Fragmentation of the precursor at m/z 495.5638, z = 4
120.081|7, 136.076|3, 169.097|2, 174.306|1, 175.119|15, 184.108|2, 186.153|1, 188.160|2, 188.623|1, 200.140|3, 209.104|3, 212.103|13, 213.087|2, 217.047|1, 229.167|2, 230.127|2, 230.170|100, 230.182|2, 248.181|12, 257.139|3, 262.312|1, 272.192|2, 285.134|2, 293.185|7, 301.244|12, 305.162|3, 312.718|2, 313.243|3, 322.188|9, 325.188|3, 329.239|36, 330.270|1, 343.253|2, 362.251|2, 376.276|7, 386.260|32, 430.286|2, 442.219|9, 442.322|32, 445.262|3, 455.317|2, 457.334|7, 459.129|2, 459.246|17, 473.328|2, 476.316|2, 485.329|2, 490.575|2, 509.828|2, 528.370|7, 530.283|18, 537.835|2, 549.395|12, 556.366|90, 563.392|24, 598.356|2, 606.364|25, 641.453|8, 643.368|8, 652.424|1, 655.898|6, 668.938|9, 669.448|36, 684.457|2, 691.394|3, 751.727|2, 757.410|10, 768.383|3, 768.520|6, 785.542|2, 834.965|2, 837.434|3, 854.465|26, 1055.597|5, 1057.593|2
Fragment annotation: 175.119 (y1 +R), 322.188 (y2 +F), 459.246 (y3 +H), 230.127 (y3^2), 530.283 (y4 +A), 643.368 (y5 +I), 757.410 (y6 +N), 854.465 (y7 +P), 606.364 (y8^2 +K[TMT6plex]), 655.898 (y9^2 +V), 329.239 (b1 +[TMT6plex]-V), 442.322 (b2 +L), 556.366 (b3 +N), 669.448 (b4 +I), 768.520 (b5 +V), 563.392 (b6^2 +K[TMT6plex]), 668.938 (b8^2 +PN), 305.162 (y2-NH3), 442.219 (y3-NH3), 837.434 (y7-NH3), 652.424 (b4-NH3), 301.244 (a1), 528.370 (a3), 641.453 (a4), 184.108 (int(PN-CO)), 209.104 (int(AH)), 212.103 (int(PN)), 257.139 (int(HF-CO)), 285.134 (int(HF)), 325.188 (int(PNI)), 455.317 (int(K[TMT6plex]P)), 457.334 (int(VK[TMT6plex])), 684.457 (int(NIVK[TMT6plex])), 120.081 (imm. F), 230.170 (tag ion)
Peptide matches:
- [TMT6plex]-VLNIVK[TMT6plex]PNIAHFR (99%)
Monoisotopic mass: 1978.2246 Da
Error: +0.8 ppm
Bond coverage: 12 of 12
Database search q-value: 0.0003
From protein: Phosphatidate cytidylyltransferase, mitochondrial (TAMM41, Q96BW9)
Position in protein: 201-213
Protein's organism: Homo sapiens
Measured neutral mass: 1978.226 Da
Order not shown by the fragments: none

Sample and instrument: Taxon: Homo sapiens. Protease for the digest: trypsin. Note that the data were acquired on Q Exactive with HCD fragmentation.